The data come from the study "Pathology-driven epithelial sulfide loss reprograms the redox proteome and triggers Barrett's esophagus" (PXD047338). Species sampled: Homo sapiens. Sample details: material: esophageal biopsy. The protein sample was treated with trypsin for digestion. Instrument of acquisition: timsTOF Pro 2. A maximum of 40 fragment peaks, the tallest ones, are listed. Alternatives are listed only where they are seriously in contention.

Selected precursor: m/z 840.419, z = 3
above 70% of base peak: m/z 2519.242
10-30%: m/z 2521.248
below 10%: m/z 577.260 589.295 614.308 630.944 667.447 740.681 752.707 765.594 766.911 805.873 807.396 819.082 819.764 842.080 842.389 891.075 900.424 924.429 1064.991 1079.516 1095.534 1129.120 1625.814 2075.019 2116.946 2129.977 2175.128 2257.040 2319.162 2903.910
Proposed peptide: SIEDSIKSETHGSLEEAM[Oxidation]LTVVK
Match probability: 60%
Also possible: anything else (40%)
Measured neutral mass: 2518.235 Da
Peaks accounted for: {"2519.24": "prec", "2257.04": "b21-NH3", "614.31": "b11²⁺", "807.40": "b15²⁺", "2319.16": "y21", "1095.53": "y20²⁺", "1079.52": "b20-NH3²⁺"}